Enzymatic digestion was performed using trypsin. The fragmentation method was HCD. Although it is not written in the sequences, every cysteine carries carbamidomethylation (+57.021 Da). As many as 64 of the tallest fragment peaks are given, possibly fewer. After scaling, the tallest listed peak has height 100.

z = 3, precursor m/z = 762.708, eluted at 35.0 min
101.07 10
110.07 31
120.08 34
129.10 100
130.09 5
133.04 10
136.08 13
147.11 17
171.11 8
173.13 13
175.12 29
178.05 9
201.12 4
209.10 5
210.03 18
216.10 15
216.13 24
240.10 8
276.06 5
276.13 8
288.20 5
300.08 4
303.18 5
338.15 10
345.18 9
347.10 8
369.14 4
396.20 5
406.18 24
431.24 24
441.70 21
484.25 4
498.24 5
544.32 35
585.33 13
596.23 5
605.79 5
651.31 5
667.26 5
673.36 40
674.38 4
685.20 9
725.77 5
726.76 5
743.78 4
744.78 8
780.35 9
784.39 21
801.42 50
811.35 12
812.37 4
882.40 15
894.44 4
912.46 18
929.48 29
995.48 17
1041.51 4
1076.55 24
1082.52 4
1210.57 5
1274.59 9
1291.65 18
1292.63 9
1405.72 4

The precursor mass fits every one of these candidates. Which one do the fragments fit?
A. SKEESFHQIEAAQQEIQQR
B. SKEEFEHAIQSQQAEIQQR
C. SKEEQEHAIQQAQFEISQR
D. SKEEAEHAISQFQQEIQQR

Final answer: D, SKEEAEHAISQFQQEIQQR.

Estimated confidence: firm
Annotation: y(6) (801.42); y(5) (673.36); y(4) (544.32); immonium F (120.08); immonium H (110.07); y(1) (175.12); y(7) (929.48); b(2) (216.13); y(8) (1076.55); b(7)++ (406.18); y(3) (431.24); y(6)-NH3 (784.39); b(8)++ (441.70); y(10) (1291.65); y(7)-NH3 (912.46); b(9) (995.48); int. SQ (216.10); b(8) (882.40); int. IS-CO (173.13); b(7) (811.35); immonium Q (101.07); int. AEH (338.15); b(3) (345.18); int. QF (276.13); y(2) (303.18); b(11)++ (605.79); int. HA (209.10); b(9)++ (498.24); b(11) (1210.57); b(10) (1082.52); int. IS (201.12)